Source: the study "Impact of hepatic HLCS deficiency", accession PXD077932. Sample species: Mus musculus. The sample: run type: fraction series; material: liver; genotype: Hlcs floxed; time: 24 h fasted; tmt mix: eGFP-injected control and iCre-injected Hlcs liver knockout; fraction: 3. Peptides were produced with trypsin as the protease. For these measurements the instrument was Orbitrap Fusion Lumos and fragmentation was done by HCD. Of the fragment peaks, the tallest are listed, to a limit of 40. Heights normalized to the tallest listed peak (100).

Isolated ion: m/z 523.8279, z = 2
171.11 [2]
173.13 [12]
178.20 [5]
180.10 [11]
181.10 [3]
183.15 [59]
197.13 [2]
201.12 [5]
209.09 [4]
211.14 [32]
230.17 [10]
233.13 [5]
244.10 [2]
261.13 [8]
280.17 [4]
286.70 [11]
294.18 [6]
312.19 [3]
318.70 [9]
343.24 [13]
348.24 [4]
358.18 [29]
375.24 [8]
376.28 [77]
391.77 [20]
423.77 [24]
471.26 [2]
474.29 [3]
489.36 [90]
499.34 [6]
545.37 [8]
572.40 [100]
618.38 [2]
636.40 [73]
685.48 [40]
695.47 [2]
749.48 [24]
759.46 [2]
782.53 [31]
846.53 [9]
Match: VTPLM(+15.99)IK(+229.16) - 95%
PTMs: oxidation on M5 and a TMT 6/10/11-plex tag on K7; Monoisotopic mass: 1045.6408 Da; Precursor mass error: +0.4 ppm; Cleavages seen: 6 of 6; Precursor neutral mass: 1045.641 Da
Peak identities: 572.40 = y3-CH4SO, 489.36 = y2, 376.28 = y1, 636.40 = y3, 183.15 = internal PL-CO, 685.48 = y4-CH4SO, 211.14 = internal PL, 782.53 = y5-CH4SO, 358.18 = internal PLM(+15.99), 423.77 = y5 2+, 749.48 = y4, 391.77 = y5-CH4SO 2+, 343.24 = y4-CH4SO 2+, 173.13 = a2, 230.17 = whole tag, 846.53 = y5, 375.24 = y4 2+, 261.13 = internal LM(+15.99), 294.18 = internal TPL-H2O, 201.12 = b2, 233.13 = internal LM(+15.99)-CO, 280.17 = b3-H2O, 474.29 = y6 2+, 312.19 = internal TPL, 471.26 = internal PLM(+15.99)I, 618.38 = y3-H2O